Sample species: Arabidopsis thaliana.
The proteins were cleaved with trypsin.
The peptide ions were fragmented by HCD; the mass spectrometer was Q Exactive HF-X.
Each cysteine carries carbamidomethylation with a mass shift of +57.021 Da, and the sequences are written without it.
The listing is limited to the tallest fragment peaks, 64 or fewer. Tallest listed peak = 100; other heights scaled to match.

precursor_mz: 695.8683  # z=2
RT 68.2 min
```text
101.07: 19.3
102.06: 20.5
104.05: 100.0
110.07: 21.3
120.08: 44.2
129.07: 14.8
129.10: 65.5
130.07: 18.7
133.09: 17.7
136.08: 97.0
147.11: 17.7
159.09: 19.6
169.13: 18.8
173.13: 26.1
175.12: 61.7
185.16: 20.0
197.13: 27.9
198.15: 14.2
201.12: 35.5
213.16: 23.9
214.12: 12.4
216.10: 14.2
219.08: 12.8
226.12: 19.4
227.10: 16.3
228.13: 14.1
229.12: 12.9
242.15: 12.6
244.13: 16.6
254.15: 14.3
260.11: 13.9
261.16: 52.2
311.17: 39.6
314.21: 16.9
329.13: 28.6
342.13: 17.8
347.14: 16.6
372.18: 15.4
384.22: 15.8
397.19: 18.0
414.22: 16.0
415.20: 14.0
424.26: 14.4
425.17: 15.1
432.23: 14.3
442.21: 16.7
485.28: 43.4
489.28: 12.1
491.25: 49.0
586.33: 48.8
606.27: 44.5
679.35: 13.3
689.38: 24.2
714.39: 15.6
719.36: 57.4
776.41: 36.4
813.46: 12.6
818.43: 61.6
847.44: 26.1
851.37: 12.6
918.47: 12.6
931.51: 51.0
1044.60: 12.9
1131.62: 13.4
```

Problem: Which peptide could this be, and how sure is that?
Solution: AGMSLLVIDTENK, probability 0.99

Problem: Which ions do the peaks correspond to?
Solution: 101.07 a2; 102.06 imm. E; 104.05 imm. M; 129.07 b2; 129.10 y1-H2O; 147.11 y1; 244.13 y2-NH3; 260.11 b3; 261.16 y2; 314.21 int(SLL); 329.13 b4-H2O; 347.14 b4; 442.21 b5-H2O; 491.25 y4; 606.27 y5; 719.36 y6; 818.43 y7; 931.51 y8; 1044.60 y9; 1131.62 y10

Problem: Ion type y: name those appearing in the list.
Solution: y1, y2, y4, y5, y6, y7, y8, y9 and y10.

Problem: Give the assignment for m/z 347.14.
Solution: The signal at m/z 347.14 is annotated b4: the first 4 residues (AGMS), charge 1+.

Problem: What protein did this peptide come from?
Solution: Magnesium-chelatase subunit ChlD, chloroplastic (CHLD, Q9SJE1), residues 705 to 717 (other genes whose proteins hold it: 2).

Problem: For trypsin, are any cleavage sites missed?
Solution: Zero.